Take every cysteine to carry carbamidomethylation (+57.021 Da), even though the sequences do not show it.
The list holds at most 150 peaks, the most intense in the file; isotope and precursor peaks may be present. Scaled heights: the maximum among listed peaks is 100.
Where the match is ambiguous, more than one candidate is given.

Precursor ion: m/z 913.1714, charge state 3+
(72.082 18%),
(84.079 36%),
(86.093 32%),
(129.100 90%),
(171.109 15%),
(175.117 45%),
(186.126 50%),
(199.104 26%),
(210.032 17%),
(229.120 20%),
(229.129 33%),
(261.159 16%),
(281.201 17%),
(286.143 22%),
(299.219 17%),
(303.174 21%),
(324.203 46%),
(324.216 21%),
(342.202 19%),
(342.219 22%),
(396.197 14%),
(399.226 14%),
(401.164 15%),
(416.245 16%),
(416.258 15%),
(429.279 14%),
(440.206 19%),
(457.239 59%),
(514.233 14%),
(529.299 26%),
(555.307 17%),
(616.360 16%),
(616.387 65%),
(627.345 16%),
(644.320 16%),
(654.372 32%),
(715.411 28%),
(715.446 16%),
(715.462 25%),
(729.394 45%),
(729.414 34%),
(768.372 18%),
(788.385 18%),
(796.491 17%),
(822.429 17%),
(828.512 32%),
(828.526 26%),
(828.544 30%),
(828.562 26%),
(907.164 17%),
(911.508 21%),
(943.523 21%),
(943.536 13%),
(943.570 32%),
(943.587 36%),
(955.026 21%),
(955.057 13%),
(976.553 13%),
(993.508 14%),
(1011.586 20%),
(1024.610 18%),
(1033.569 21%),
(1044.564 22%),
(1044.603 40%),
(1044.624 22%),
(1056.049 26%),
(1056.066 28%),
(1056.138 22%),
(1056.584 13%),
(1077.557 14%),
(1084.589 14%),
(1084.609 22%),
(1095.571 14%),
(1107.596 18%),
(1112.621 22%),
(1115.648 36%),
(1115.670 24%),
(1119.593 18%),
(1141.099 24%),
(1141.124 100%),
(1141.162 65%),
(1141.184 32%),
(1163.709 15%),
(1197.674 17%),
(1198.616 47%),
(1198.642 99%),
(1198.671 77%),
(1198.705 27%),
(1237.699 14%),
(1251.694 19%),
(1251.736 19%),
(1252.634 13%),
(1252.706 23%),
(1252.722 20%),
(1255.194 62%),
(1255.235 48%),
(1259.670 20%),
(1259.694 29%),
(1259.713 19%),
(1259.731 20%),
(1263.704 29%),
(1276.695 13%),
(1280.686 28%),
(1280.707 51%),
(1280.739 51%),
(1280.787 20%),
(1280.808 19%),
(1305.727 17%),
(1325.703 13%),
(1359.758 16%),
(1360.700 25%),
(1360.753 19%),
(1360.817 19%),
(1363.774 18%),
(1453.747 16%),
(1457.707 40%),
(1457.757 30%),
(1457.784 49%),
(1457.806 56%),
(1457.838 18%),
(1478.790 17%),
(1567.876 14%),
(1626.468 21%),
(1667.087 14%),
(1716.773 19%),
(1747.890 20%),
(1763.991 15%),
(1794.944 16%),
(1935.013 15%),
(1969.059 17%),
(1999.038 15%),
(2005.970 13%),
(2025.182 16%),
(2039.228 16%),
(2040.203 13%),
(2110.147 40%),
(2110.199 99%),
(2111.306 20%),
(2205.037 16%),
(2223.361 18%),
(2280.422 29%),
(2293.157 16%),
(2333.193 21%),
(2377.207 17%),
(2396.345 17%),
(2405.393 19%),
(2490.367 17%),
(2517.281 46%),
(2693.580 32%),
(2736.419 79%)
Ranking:
  (carb)-GKLDGIAMRVPVPTGSATDLVVTLQR, probability 0.85
  something unlisted, probability 0.15
Chemical formula: C118H205N35O37S | Monoisotopic mass: 2736.4956 Da | Mass error: -1.2 ppm | Intensity explained: 30% | Bond coverage: 19 of 25
Peaks accounted for: 72.082 = V immonium, 175.117 = y(1), 229.120 = b(4)^2, 229.129 = b(2), 303.174 = y(2), 324.203 = b(3)-18, 342.219 = b(3), 399.226 = y(3)-17, 416.258 = y(3), 440.206 = b(4)-17, 457.239 = b(4), 616.387 = y(5), 627.345 = b(6), 715.446 = y(6), 729.394 = y(14)^2, 828.526 = y(7), 907.164 = parent-18^3, 943.570 = y(8), 955.057 = y(18)^2, 1044.603 = y(9), 1056.066 = y(20)^2, 1084.609 = b(10), 1112.621 = y(21)^2, 1115.648 = y(10), 1141.124 = y(22)^2, 1198.642 = y(23)^2, 1252.722 = a(12), 1255.194 = y(24)^2, 1259.694 = y(12), 1263.704 = b(12)-17, 1280.707 = b(12), 1359.758 = b(13)-18, 1360.753 = y(13), 1457.806 = y(14), 1478.790 = b(14), 1794.944 = b(18)

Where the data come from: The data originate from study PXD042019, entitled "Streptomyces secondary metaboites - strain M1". Taxon: Streptomyces globisporus. A Streptomyces globisporus isolate (strain M1) from the rhizosphere of a traditional medicinal plant was characterised as a source of antimicrobial secondary metabolites. Its intracellular proteome from mycelium of a three-day broth culture was profiled by a single label-free shotgun proteomics run. Experimental condition: strain: M1 (rhizosphere isolate); material: mycelium (intracellular proteins); time: 3 days; extract: tryptic/Lys-C peptides of TCA-precipitated protein. Protease for the digest: trypsin. Instrument for these spectra: TripleTOF 5600.